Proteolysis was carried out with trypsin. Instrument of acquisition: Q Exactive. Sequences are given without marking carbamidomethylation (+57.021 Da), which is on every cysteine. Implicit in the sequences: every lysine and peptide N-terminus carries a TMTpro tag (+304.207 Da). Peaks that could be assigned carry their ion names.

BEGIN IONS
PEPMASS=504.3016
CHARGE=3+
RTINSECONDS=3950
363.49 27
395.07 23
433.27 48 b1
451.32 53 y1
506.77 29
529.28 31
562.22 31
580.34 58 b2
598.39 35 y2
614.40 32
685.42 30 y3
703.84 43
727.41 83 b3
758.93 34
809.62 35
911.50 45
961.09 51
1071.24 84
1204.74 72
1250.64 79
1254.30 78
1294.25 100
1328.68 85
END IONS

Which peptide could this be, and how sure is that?
QFFVSFK (very high)

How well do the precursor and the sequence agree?
Computed m/z 504.3020, giving -0.7 ppm error.

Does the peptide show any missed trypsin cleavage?
None were missed.

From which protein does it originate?
Inhibin beta A chain (INHBA, P08476), residues 325 to 331.